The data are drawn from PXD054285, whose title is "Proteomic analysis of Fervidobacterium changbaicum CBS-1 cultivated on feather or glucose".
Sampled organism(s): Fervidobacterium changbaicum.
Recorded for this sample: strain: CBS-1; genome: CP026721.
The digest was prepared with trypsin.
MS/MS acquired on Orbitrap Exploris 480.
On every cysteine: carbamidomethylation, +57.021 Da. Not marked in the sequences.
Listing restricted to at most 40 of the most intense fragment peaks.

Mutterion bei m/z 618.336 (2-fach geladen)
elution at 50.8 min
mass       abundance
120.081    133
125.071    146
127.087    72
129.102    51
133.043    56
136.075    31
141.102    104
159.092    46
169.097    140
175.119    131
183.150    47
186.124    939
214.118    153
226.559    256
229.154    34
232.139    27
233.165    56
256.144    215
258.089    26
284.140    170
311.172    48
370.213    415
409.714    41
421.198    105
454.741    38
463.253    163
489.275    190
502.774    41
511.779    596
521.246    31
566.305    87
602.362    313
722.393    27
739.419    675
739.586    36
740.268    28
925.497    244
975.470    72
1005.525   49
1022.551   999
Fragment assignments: y1 (175.119), y4 (489.275), y5 (602.362), y6 (739.419), y6 2+ (370.213), y7 (925.497), y7 2+ (463.253), y8 (1022.551), y8 2+ (511.779), b2 (214.118), b3 (311.172), y6-NH3 (722.393), y7-NH3 2+ (454.741), y8-NH3 (1005.525), y8-H2O 2+ (502.774), a2 (186.124), internal PW-CO (256.144), internal PW (284.140), internal PWH (421.198), imm W (159.092)
Leading candidate: NVPWHINSIR
Conf.: 99%
Modified residues: none; Molecular formula: C56H86N18O14; Calculated mass: 1234.6571 Da; Matched intensity: 79%; Backbone bonds with an ion: 6 of 9; Protein: LuxR family transcriptional regulator (CBS1_07530, A0ABX5QSV3); Residues: 336-345; Species: Fervidobacterium changbaicum; Measured neutral mass: 1234.657 Da; Order not fixed by the main ion series: N1-V2, N7-I9